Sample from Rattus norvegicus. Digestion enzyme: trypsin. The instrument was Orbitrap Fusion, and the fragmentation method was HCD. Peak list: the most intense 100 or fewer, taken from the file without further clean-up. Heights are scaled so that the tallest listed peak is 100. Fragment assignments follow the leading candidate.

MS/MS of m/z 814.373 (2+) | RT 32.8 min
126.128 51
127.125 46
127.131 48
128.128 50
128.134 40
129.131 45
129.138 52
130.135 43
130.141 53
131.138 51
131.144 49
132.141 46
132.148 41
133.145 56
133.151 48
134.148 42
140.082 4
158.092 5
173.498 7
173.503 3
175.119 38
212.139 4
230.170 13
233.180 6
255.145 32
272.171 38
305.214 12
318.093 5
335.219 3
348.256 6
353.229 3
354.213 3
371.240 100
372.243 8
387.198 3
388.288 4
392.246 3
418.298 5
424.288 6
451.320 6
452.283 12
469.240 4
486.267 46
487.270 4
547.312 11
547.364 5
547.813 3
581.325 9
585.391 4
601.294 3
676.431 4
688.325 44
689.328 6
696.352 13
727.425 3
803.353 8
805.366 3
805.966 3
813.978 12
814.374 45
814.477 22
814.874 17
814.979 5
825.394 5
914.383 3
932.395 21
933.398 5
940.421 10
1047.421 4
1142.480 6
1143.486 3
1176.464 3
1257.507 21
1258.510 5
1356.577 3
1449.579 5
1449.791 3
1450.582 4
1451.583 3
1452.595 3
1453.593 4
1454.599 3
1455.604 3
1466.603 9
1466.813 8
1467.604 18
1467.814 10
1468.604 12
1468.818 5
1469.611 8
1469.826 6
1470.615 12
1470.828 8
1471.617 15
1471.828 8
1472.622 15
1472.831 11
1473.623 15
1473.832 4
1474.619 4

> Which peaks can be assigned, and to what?
371.240 is y3, 133.145 is tag reporter, 130.141 is tag reporter, 129.138 is tag reporter, 126.128 is tag reporter, 131.138 is tag reporter, 128.128 is tag reporter, 131.144 is tag reporter, 127.131 is tag reporter, 133.151 is tag reporter, 127.125 is tag reporter, 486.267 is y4, 132.141 is tag reporter, 814.374 is p^2+, 129.131 is tag reporter, 688.325 is y6, 130.135 is tag reporter, 134.148 is tag reporter, 132.148 is tag reporter, 128.134 is tag reporter, 272.171 is y2, 175.119 is y1, 255.145 is y2-17, 932.395 is y8, 1257.507 is b8, 814.874 is p^2+ 13C, 696.352 is b3, 452.283 is b1, 305.214 is intact tag, 940.421 is b5, 581.325 is b2, 803.353 is y7, 372.243 is y3 13C, 1142.480 is b7, 424.288 is a1, 689.328 is y6 13C, 1258.510 is b8 13C, 933.398 is y8 13C, 318.093 is int DSD, 158.092 is y1-17, 825.394 is b4, 487.270 is y4 13C, 1047.421 is y9, 469.240 is y4-17, 1356.577 is b9, 805.366 is p-18^2+, 1176.464 is y10, 601.294 is y5, 353.229 is y3-18, 914.383 is y8-18, 354.213 is y3-17, 1143.486 is b7 13C

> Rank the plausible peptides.
[TMTpro]-FEDEDSDDVPR - 0.99

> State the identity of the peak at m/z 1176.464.
It is y10 at m/z 1176.464: the last 10 residues (EDEDSDDVPR), charge 1+.

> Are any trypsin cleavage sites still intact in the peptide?
None.

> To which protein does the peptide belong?
RNA-binding protein 25 (Rbm25, A0A8I6GMR5), residues 710 to 720; the same sequence is also encoded elsewhere (other genes: 2).